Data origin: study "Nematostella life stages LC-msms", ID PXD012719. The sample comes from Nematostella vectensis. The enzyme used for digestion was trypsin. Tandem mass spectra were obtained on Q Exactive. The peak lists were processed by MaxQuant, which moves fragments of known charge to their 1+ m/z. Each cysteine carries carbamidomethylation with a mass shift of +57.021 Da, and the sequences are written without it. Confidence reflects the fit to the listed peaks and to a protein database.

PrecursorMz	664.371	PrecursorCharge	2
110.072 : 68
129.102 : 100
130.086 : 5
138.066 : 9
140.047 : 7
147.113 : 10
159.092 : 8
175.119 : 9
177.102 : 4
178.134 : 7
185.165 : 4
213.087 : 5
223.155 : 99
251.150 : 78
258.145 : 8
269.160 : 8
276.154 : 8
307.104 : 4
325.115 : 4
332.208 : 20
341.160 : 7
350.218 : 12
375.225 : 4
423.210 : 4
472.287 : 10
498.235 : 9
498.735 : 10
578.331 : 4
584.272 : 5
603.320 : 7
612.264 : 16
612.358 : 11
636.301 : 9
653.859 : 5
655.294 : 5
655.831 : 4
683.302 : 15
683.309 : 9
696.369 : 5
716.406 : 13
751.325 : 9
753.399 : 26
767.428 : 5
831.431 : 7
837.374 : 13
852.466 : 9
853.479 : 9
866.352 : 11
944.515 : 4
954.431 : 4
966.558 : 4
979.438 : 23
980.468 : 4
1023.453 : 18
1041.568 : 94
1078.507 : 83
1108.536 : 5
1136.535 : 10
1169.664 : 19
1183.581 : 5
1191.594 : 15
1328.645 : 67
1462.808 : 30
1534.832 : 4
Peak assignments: 175.119 (y1+), 269.160 (b3-H2O+), 603.320 (y6+), 716.406 (y7+), 831.431 (y8+), 944.515 (y9+), 1041.568 (y10+), 1169.664 (y11+)
Matches:
* GTKPLDLGNGVTR [0.90]
Elemental formula: C56H98N18O19 | Share of listed intensity explained: 15% | Bond coverage: 7 of 12 | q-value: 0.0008 | Source protein: Fumarylacetoacetase (NEMVEDRAFT_v1g241460, A7RY01) | Position in protein: 369-381 | Protein's organism: Nematostella vectensis | Observed mass: 1326.727 Da | Residues the ladder does not order: G1-T2, G8-T12